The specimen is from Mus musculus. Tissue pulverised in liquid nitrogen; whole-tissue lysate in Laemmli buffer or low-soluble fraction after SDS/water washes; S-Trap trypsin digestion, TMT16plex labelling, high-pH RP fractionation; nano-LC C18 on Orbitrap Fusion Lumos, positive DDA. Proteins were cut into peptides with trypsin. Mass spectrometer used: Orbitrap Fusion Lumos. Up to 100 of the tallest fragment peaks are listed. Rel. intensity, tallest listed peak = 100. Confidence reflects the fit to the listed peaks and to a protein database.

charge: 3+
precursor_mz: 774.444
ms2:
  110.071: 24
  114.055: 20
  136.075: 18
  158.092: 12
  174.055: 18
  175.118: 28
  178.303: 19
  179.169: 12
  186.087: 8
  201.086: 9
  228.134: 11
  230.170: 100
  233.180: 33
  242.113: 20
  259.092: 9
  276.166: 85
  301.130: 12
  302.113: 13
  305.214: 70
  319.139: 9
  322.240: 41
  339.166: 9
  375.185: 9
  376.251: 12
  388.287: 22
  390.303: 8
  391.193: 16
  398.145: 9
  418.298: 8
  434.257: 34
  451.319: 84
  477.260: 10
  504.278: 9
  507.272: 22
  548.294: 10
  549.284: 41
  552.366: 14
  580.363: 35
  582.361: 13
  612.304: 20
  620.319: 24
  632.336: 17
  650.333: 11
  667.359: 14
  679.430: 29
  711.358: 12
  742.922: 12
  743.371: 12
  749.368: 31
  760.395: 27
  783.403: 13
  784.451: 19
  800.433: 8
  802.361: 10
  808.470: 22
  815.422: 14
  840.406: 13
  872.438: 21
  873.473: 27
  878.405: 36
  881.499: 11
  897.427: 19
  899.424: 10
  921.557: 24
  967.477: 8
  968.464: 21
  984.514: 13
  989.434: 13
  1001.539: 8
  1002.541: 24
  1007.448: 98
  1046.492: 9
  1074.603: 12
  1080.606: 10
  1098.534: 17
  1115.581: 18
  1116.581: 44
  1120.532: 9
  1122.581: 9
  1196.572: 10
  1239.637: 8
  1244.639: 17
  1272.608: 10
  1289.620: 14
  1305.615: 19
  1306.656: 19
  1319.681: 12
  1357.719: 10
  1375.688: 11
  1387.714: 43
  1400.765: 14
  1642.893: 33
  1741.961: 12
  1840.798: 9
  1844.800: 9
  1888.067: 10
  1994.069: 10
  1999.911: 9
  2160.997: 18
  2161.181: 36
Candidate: [+304.2071]-EDTW[+3.9949]QK[+304.2071]LEVEK[+304.2071], 0.90
Formula: C85[13C]21H172N18[15N]6O32; Monoisotopic mass: 2320.3096 Da; Matched intensity: 22%; Source protein: Chymase (Cma1, P21844); Residues whose order the peaks leave open: none
Ions assigned:
451.32,y1
580.36,y2
679.43,y3
808.47,y4
921.56,y5
1888.07,y10
434.26,b1
549.28,b2
650.33,b3
840.41,b4
968.46,b5
1400.77,b6
1642.89,b8
1741.96,b9
305.21,whole tag